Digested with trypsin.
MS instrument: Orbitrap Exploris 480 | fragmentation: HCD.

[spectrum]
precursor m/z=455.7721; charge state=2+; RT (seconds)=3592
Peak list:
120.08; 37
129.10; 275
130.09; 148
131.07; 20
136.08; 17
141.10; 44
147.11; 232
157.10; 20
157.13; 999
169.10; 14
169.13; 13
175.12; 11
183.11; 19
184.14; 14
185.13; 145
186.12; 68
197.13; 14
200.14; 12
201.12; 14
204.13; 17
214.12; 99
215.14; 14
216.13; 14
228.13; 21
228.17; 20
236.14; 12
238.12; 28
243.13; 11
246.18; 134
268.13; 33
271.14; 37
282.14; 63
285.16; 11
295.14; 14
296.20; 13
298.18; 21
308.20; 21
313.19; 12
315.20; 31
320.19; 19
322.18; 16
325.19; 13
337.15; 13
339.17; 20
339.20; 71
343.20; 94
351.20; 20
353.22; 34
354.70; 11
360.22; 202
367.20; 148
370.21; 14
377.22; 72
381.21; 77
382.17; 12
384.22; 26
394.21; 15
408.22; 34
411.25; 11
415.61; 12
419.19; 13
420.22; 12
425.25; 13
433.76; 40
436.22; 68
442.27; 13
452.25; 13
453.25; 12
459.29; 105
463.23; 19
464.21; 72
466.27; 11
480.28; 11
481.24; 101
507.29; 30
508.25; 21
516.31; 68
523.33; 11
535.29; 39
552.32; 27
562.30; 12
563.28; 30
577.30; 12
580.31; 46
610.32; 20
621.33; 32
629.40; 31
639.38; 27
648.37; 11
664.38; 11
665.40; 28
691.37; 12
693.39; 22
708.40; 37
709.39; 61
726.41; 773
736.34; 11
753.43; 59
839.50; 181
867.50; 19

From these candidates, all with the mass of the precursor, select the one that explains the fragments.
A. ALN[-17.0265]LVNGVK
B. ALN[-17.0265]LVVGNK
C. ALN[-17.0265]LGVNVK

ALN[-17.0265]LGVNVK (C). Count of matched b and y ions: 9 for A, 8 for B and 12 for C.

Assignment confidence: high
Fragment ions:
* 147.11 = y1
* 246.18 = y2
* 360.22 = y3
* 459.29 = y4
* 516.31 = y5
* 629.40 = y6
* 315.20 = y6++
* 726.41 = y7
* 839.50 = y8
* 185.13 = b2
* 282.14 = b3
* 452.25 = b5
* 129.10 = y1-H2O
* 130.09 = y1-NH3
* 228.17 = y2-H2O
* 343.20 = y3-NH3
* 442.27 = y4-NH3
* 709.39 = y7-NH3
* 377.22 = b4-H2O
* 157.13 = a2
* 157.10 = int. GV
* 186.12 = int. VN-CO
* 214.12 = int. VN
* 268.13 = int. N[-17.0265]LG
* 271.14 = int. GVN
* 313.19 = int. VNV
* 367.20 = int. N[-17.0265]LGV
* 370.21 = int. GVNV
* 381.21 = int. LN[-17.0265]LG
* 384.22 = int. LGVN